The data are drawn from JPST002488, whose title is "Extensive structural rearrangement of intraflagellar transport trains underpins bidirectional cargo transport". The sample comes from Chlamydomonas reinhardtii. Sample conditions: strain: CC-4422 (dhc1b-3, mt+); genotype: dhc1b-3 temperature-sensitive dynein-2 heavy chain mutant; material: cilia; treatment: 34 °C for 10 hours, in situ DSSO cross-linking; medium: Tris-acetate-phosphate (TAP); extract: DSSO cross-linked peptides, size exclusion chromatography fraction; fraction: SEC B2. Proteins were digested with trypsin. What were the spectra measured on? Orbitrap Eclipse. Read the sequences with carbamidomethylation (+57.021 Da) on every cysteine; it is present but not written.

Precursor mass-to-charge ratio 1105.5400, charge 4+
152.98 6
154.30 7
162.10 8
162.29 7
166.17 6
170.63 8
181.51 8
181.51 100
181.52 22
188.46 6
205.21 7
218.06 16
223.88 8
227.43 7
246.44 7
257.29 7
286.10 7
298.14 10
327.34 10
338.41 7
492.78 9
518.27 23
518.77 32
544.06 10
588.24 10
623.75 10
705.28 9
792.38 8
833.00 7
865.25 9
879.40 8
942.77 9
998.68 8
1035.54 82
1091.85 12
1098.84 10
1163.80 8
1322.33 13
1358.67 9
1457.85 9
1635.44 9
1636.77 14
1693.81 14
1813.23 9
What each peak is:
ion	m/z
y9	1035.54
y9 2+	518.27
b2 +GC	218.06
b5 +LQE	588.24
y24-H2O 2+	1358.67
int PEA	298.14
Best hit: GCLQEIDDVPRDWTSLFDDSLFKFDTGLIPEAVSLYEK, probability 60%; or another sequence or form, probability 40%